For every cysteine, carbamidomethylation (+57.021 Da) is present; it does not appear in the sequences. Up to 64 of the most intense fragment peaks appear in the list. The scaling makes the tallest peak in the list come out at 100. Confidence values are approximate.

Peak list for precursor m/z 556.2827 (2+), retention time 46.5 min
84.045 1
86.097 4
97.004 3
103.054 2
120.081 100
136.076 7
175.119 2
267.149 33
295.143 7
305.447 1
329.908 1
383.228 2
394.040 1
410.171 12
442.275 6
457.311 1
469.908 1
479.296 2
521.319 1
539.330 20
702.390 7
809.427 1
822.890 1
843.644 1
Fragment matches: [(175.12, "y(1)"), (442.28, "y(4)"), (539.33, "y(5)"), (702.39, "y(6)"), (295.14, "b(2)"), (410.17, "b(3)"), (267.15, "a(2)"), (86.10, "imm(L/I)"), (120.08, "imm(F)"), (136.08, "imm(Y)")]
Best candidate: FFDYPPLGR
Reliability: confident, 99%
Mods: none; Elemental formula: C55H74N12O13; Monoisotopic mass: 1110.5498 Da; Matched intensity: 90%; Bonds covered: 5 of 8

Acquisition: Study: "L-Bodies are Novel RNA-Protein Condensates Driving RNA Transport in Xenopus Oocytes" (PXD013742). The sample was sourced from Xenopus laevis. The study isolates L-bodies, RNA-protein condensates involved in RNA localization in Xenopus oocytes, and characterizes their proteome. Cross-linked stage II oocyte lysate was separated by size-exclusion chromatography, and void-volume fraction pools were immunoprecipitated with antibodies against an hnRNP protein or Staufen, or with control IgG, for LC-MS/MS. Sample conditions: material: oocyte lysate, cross-linked, size-exclusion void-volume fractions; time: stage II oocyte. Digestion enzyme: trypsin. Instrument | Q Exactive.